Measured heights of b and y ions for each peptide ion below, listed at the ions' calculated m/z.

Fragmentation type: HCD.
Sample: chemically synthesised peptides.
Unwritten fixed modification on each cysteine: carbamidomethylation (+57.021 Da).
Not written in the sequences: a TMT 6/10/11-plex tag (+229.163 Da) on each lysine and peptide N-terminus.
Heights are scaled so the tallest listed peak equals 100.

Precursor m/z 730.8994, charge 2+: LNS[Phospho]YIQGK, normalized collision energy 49
	343.254(100%) (b1)
	376.276(44%) (y1)
	433.297(65%) (y2)
	457.297(58%) (b2)
	561.356(37%) (y3)
	674.440(11%) (y4)
	837.503(5%) (y5)

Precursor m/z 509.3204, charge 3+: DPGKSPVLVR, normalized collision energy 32
	175.119(26%) (y1)
	345.197(42%) (b1)
	428.768(4%) (b4²⁺)
	472.284(10%) (b5²⁺)
	520.811(1%) (b6²⁺)
	542.856(1%) (y8²⁺)
	570.345(30%) (b7²⁺)
	583.393(4%) (y5)
	591.382(100%) (y9²⁺)
	626.887(37%) (b8²⁺)
	670.425(2%) (y6)
	676.421(22%) (b9²⁺)

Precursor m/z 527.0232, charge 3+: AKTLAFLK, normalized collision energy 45
	301.207(37%) (b1)
	329.736(23%) (b2²⁺)
	376.276(100%) (y1)
	380.260(62%) (b3²⁺)
	436.802(73%) (b4²⁺)
	472.321(100%) (b5²⁺)
	489.360(58%) (y2)
	545.855(31%) (b6²⁺)
	602.397(22%) (b7²⁺)
	636.428(58%) (y3)
	639.931(8%) (y7²⁺)
	658.465(14%) (b2)
	707.465(47%) (y4)
	759.513(30%) (b3)
	820.549(21%) (y5)
	872.597(23%) (b4)
	921.597(20%) (y6)
	943.634(36%) (b5)
	1090.703(13%) (b6)
	1203.786(3%) (b7)

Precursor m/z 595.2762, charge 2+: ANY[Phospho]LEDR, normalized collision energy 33
	175.119(100%) (y1)
	290.146(75%) (y2)
	301.207(14%) (b1)
	415.250(9%) (b2)
	419.188(3%) (y3)
	658.280(20%) (b3)
	771.364(17%) (b4)
	775.302(1%) (y5)
	889.345(7%) (y6)
	900.407(38%) (b5)
	1015.434(41%) (b6)

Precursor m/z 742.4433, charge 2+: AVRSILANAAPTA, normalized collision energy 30
	191.103(12%) (y2)
	288.155(100%) (y3)
	301.207(2%) (b1)
	359.193(9%) (y4)
	435.292(1%) (b6²⁺)
	470.811(3%) (b7²⁺)
	527.832(19%) (b8²⁺)
	556.377(1%) (b3)
	563.351(47%) (b9²⁺)
	598.869(96%) (b10²⁺)
	643.409(1%) (b4)
	647.396(6%) (b11²⁺)
	697.919(12%) (b12²⁺)
	869.577(2%) (b6)
	940.614(2%) (b7)
	1054.657(4%) (b8)
	1125.694(8%) (b9)
	1196.731(40%) (b10)

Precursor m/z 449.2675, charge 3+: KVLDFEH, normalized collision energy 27
	156.077(49%) (y1)
	285.119(2%) (y2)
	294.218(1%) (b1²⁺)
	343.752(2%) (b2²⁺)
	400.294(2%) (b3²⁺)
	432.188(5%) (y3)
	457.807(41%) (b4²⁺)
	531.342(16%) (b5²⁺)
	595.863(100%) (b6²⁺)

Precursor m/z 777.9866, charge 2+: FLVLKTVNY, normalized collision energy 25
	377.239(20%) (b1)
	490.323(16%) (b2)
	530.370(25%) (b5²⁺)
	580.894(25%) (b6²⁺)
	589.391(19%) (b3)
	630.428(100%) (b7²⁺)
	687.450(68%) (b8²⁺)
	702.475(15%) (b4)
	853.498(10%) (y5)
	966.582(16%) (y6)
	1065.651(14%) (y7)
	1178.735(12%) (y8)

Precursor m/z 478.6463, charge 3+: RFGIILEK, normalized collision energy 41
	193.639(15%) (b1²⁺)
	267.173(3%) (b2²⁺)
	295.684(35%) (b3²⁺)
	352.226(25%) (b4²⁺)
	376.276(67%) (y1)
	386.271(12%) (b1)
	408.768(24%) (b5²⁺)
	465.310(14%) (b6²⁺)
	505.318(100%) (y2)
	529.832(11%) (b7²⁺)
	533.340(2%) (b2)
	590.361(18%) (b3)
	618.402(81%) (y3)
	703.445(31%) (b4)
	731.486(17%) (y4)
	816.529(21%) (b5)
	844.570(1%) (y5)
	929.613(7%) (b6)
	1048.660(3%) (y7)
	1058.656(8%) (b7)